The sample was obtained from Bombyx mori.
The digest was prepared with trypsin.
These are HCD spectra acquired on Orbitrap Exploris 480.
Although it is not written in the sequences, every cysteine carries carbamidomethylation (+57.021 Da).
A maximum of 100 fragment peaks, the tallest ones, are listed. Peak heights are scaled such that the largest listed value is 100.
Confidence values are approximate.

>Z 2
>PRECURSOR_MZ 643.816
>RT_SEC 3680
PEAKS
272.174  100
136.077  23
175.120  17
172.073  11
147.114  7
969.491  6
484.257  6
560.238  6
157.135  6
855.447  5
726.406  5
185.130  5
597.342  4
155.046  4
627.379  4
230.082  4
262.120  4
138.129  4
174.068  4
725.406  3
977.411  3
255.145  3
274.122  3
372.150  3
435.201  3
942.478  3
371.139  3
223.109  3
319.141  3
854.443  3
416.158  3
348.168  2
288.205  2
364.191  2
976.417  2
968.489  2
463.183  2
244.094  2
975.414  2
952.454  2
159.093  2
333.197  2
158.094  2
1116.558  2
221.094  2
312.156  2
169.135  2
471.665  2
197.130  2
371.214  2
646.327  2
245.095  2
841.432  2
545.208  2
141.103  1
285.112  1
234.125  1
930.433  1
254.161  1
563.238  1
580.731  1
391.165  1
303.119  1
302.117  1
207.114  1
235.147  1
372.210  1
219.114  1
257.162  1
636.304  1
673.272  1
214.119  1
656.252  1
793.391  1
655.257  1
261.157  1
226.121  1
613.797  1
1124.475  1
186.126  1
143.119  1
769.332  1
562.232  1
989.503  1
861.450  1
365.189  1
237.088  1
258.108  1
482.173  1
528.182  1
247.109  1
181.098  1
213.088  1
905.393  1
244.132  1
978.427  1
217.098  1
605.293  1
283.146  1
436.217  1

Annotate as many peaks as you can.
- 155.046: b2-NH3
- 158.094: y1-NH3
- 172.073: b2
- 175.120: y1
- 213.088: PD internal
- 234.125: NF-CO internal
- 244.094: NE internal
- 255.145: y2-NH3
- 262.120: NF internal
- 272.174: y2
- 302.117: b3-NH3
- 319.141: b3
- 391.165: FNE internal
- 416.158: b4-NH3
- 484.257: y4
- 545.208: b5-NH3
- 562.232: b5
- 597.342: y5
- 725.406: y6
- 854.443: y7
- 968.489: y8

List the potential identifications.
GNFNEQLPDPR - 0.99